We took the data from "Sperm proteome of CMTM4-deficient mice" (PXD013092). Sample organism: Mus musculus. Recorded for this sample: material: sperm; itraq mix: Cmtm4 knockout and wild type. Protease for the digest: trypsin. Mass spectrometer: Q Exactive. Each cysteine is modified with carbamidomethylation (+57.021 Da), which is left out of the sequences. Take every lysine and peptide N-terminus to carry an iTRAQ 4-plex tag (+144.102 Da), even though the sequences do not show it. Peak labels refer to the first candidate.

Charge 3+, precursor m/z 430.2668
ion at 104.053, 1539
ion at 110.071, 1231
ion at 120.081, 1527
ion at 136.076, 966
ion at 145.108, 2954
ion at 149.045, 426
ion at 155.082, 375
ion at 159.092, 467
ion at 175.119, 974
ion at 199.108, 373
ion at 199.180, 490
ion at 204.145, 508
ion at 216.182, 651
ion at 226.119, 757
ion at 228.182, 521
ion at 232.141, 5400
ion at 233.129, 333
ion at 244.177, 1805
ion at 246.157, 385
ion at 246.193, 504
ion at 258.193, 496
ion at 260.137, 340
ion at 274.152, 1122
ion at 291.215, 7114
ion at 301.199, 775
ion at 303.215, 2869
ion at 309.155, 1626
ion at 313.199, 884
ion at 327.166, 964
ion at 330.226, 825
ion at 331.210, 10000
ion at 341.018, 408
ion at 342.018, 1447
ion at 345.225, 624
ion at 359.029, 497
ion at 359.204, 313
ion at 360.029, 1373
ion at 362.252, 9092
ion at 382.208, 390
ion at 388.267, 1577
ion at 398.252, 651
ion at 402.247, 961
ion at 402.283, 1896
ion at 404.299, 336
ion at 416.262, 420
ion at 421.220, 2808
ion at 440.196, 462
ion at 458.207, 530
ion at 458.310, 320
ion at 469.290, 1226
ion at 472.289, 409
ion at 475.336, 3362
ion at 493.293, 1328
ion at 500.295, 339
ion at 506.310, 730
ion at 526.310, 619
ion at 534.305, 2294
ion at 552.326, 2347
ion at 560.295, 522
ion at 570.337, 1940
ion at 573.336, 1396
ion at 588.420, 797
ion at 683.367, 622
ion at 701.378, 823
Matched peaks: 104.053 [imm. M] | 145.108 [whole tag] | 216.182 [a1] | 226.119 [int(PGA)] | 244.177 [b1] | 291.215 [y1] | 327.166 [int(PGAT)] | 345.225 [y2-17] | 362.252 [y2] | 398.252 [b3] | 402.247 [y6-17^2+] | 458.207 [int(PGATM)] | 458.310 [y3-17] | 469.290 [b4] | 475.336 [y3] | 552.326 [b5-18] | 570.337 [b5] | 588.420 [y4] | 683.367 [b6-18] | 701.378 [b6]
Sequence: VPGATMLLAK [almost certain]
Share of listed intensity explained: 42%
Backbone bonds with an ion: 8 of 9
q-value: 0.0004
Organism: Mus musculus
Observed mass: 1287.779 Da
Stretches of unproven order: P2-G3